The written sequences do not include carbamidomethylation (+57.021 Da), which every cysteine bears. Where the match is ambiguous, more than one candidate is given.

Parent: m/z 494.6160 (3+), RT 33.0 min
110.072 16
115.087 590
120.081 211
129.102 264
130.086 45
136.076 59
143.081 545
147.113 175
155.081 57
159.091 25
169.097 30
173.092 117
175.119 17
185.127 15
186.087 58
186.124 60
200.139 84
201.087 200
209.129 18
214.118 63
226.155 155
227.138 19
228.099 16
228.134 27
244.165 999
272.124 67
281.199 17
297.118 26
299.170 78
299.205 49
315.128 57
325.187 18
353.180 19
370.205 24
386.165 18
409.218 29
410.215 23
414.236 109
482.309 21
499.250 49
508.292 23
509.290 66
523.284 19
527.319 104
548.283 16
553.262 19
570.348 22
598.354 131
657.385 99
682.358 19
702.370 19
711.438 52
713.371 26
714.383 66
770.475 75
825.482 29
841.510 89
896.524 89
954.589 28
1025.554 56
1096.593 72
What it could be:
* AAAEANLALGKLDPK	99%
Modified residues: none
Backbone bonds with an ion: 9 of 14
Protein's organism: Caulobacter vibrioides
Observed mass: 1480.826 Da
Peak annotations:
147.113: y1
244.165: y2
657.385: y6
770.475: y7
841.510: y8
954.589: y9
570.348: y11++
143.081: b2
214.118: b3
129.102: y1-H2O
130.086: y1-NH3
226.155: y2-H2O
227.138: y2-NH3
115.087: a2
186.124: a3
173.092: internal AE-CO
185.127: internal LA
186.087: internal AN
200.139: internal NL-CO
201.087: internal AE
228.134: internal NL
272.124: internal AAE
297.118: internal EAN-H2O
299.170: internal ANL
299.205: internal LGK
315.128: internal EAN
370.205: internal ANLA
386.165: internal AEAN
414.236: internal GKLD

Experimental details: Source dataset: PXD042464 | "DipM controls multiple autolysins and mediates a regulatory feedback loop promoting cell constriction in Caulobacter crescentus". The sample material stems from Caulobacter vibrioides. Recorded for this sample: strain: NA1000 derivative; material: cells; extract: anti-FLAG co-immunoprecipitation after formaldehyde crosslinking. Cleavage enzyme: trypsin. How were the spectra acquired? On Q Exactive Plus, using HCD.